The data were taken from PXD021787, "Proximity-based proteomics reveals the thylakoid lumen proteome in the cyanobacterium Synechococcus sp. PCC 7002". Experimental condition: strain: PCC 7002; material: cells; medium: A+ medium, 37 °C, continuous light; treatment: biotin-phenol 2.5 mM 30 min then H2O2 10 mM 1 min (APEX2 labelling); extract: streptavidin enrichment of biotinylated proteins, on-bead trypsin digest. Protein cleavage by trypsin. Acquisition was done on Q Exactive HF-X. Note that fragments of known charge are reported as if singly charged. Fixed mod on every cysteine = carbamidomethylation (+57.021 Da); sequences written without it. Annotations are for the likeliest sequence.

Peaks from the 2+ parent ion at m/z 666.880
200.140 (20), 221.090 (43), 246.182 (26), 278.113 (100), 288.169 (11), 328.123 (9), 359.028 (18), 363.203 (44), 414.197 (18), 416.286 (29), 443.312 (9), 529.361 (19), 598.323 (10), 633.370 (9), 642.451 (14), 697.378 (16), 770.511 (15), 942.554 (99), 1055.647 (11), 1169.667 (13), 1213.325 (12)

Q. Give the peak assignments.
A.
mz,ion
221.090,b2
246.182,y2
278.113,b3
414.197,int. IGDQ
416.286,y4
529.361,y5
642.451,y6
770.511,y7
942.554,y9
1055.647,y10
1169.667,y12

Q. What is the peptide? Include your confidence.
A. YGGIGDQIIAVVK
How sure: high, 99%

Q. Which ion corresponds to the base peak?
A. mz=278.113; ion=b3; description=the first 3 residues (YGG), charge 1+

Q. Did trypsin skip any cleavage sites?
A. No, none.

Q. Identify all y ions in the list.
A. y2, y4, y5, y6, y7, y9, y10 and y12.

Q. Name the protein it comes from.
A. Large ribosomal subunit protein uL14 (rplN, B1XJS9, Picosynechococcus sp.), residues 32 to 44.